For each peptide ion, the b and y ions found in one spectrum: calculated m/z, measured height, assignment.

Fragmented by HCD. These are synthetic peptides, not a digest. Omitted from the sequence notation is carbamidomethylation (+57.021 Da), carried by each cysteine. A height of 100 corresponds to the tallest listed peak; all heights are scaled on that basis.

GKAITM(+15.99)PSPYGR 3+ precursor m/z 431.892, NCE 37
175.119[23] [y1]
186.124[13] [b2]
232.140[4] [y2]
246.632[3] [y4^2+]
257.161[6] [b3]
370.245[3] [b4]
395.204[8] [y3]
471.293[6] [b5]
492.257[100] [y4]
579.289[7] [y5]
618.328[6] [b6]
676.341[24] [y6]

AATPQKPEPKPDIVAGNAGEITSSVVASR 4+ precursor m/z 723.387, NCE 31
143.081[8] [b2]
175.119[8] [y1]
244.129[11] [b3]
262.151[12] [y2]
333.188[23] [y3]
403.722[3] [y8^2+]
432.257[52] [y4]
460.264[3] [y9^2+]
469.241[3] [b5]
515.287[1] [b15^3+]
531.325[26] [y5]
534.295[2] [b16^3+]
572.309[5] [b17^3+]
595.988[18] [b18^3+]
597.336[6] [b6]
614.995[4] [b19^3+]
618.357[44] [y6]
630.833[2] [b12^2+]
658.009[2] [b20^3+]
674.347[1] [y14^2+]
687.375[7] [b13^2+]
705.389[77] [y7]
729.387[17] [b22^3+]
736.909[11] [b14^2+]
759.400[1] [y16^2+]
772.428[12] [b15^2+]
800.938[12] [b16^2+]
806.437[100] [y8]
823.431[12] [b8]
857.960[25] [b17^2+]
893.478[12] [b18^2+]
919.521[24] [y9]
921.981[17] [y19^2+]
921.989[17] [b19^2+]
986.510[60] [b20^2+]
1043.052[7] [b21^2+]
1048.563[7] [y10]
1048.579[7] [b10]
1105.585[7] [y11]

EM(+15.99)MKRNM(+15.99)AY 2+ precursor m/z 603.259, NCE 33
182.081[59] [y1]
253.118[31] [y2]
277.085[75] [b2]
465.220[35] [y7^2+]
477.204[19] [b7^2+]
512.722[37] [b8^2+]
538.738[46] [y8^2+]
670.298[71] [y5]
798.393[54] [y6]
929.433[100] [y7]

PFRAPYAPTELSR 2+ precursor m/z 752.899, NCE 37
175.119[72] [y1]
245.128[26] [b2]
262.151[11] [y2]
375.235[28] [y3]
401.230[44] [b3]
472.267[15] [b4]
630.838[14] [y11^2+]
702.378[24] [y6]
732.383[16] [b6]
803.420[36] [b7]
936.479[12] [y8]
1033.531[100] [y9]
1104.568[62] [y10]
1130.563[27] [b10]
1243.647[19] [b11]
1330.679[10] [b12]

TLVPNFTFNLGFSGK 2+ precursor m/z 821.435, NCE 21
147.113[1] [y1]
204.134[1] [y2]
215.139[27] [b2]
291.166[1] [y3]
314.207[16] [b3]
411.260[1] [b4]
438.235[1] [y4]
495.256[2] [y5]
525.303[1] [b5]
559.287[1] [y10^2+]
608.340[1] [y6]
664.835[100] [y12^2+]
672.372[1] [b6]
714.370[17] [y13^2+]
722.383[1] [y7]
773.419[1] [b7]
869.452[2] [y8]
920.488[1] [b8]
970.499[3] [y9]
1117.568[2] [y10]
1147.615[1] [b10]
1231.611[1] [y11]
1328.663[27] [y12]
1351.704[1] [b12]
1427.732[1] [y13]
1438.737[1] [b13]

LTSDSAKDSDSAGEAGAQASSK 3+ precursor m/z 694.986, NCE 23
147.113[3] [y1]
215.139[29] [b2]
234.145[6] [y2]
321.177[10] [y3]
360.188[10] [y8^2+]
392.214[9] [y4]
417.198[4] [b4]
424.709[7] [y9^2+]
453.214[13] [b9^2+]
453.220[13] [y10^2+]
488.738[7] [y11^2+]
510.728[4] [b10^2+]
520.273[11] [y5]
532.254[4] [y12^2+]
554.244[11] [b11^2+]
575.267[3] [b6]
589.762[16] [b12^2+]
589.768[16] [y13^2+]
591.310[15] [y6]
618.273[20] [b13^2+]
648.331[100] [y7]
682.794[68] [b14^2+]
718.313[46] [b15^2+]
719.368[76] [y8]
746.824[10] [b16^2+]
754.845[4] [y16^2+]
782.342[6] [b17^2+]
833.879[6] [y18^2+]
846.371[4] [b18^2+]
848.411[13] [y9]
881.890[5] [b19^2+]
891.393[6] [y19^2+]
905.421[43] [b9]
905.432[43] [y10]
925.406[5] [b20^2+]
934.909[48] [y20^2+]
985.433[11] [y21^2+]
1020.448[8] [b10]
1107.480[7] [b11]
1178.517[12] [b12]
1178.528[12] [y13]
1235.539[7] [b13]
1364.581[4] [b14]

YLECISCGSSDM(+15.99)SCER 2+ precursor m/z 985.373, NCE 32
175.119[12] [y1]
277.155[62] [b2]
304.162[5] [y2]
406.197[25] [b3]
464.192[8] [y3]
551.224[12] [y4]
566.228[25] [b4]
602.705[4] [y10^2+]
679.312[4] [b5]
698.260[18] [y5]
813.287[8] [y6]
900.319[17] [y7]
987.351[14] [y8]
1044.372[44] [y9]
1204.403[33] [y10]
1291.435[100] [y11]
1404.519[24] [y12]
1564.549[12] [y13]
1693.592[6] [y14]

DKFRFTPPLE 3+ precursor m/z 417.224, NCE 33
148.060[100] [y1]
261.145[5] [y2]
398.211[73] [b6^2+]
446.737[55] [b7^2+]
495.264[28] [b8^2+]
795.415[8] [b6]
892.468[6] [b7]

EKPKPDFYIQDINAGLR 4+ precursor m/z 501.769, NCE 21
175.119[1] [y1]
208.634[2] [y4^2+]
258.145[2] [b2]
265.656[6] [y5^2+]
288.203[2] [y2]
322.198[4] [y6^2+]
345.224[16] [y3]
416.262[18] [y4]
454.563[9] [b11^3+]
492.257[1] [b12^3+]
503.256[9] [b8^2+]
530.305[79] [y5]
553.951[3] [b14^3+]
559.798[12] [b9^2+]
623.827[10] [b10^2+]
643.389[4] [y6]
681.340[100] [b11^2+]
695.372[1] [b6]
737.882[7] [b12^2+]
758.416[6] [y7]
794.904[4] [b13^2+]
1005.504[2] [b8]
1118.588[1] [b9]